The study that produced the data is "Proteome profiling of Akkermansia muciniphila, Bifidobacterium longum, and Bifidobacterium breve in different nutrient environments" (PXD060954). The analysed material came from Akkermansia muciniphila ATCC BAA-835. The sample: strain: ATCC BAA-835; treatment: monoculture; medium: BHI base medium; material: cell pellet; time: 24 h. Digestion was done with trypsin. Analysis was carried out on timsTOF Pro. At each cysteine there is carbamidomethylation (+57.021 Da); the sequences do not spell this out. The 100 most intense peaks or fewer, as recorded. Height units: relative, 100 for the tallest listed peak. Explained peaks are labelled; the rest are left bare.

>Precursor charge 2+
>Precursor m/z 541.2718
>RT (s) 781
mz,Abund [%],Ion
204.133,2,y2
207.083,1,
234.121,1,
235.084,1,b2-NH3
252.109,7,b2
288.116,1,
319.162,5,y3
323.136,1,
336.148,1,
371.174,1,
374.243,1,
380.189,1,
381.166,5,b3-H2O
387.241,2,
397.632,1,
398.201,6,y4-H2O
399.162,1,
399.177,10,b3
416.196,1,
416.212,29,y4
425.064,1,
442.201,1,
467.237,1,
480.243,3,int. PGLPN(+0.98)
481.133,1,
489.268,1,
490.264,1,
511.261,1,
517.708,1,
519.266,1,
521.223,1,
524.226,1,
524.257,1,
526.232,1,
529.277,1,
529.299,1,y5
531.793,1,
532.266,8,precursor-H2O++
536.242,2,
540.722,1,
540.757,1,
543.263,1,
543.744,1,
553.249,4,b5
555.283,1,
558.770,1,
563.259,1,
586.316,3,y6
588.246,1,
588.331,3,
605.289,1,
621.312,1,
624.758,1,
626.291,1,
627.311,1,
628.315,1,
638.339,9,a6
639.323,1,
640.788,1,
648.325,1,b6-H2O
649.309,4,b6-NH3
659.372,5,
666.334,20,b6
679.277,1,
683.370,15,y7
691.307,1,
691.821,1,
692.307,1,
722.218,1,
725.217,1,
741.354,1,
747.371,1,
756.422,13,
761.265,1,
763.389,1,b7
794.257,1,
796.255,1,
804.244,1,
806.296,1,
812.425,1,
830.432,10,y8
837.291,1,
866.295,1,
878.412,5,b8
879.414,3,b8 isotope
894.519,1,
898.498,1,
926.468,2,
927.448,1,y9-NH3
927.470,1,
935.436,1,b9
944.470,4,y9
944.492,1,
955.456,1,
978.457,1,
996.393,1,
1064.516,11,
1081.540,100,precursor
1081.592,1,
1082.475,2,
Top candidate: HNFPGLPN(+0.98)GK [0.99]
Molecular formula: C49H72N14O14
Theoretical neutral mass: 1080.5352 Da
Mass error: -5.7 ppm
Cleavages seen: 9 of 9
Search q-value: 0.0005
Protein: Sulfatase (Amuc_0121, B2ULS2)
Location: 196-205
Measured neutral mass: 1080.529 Da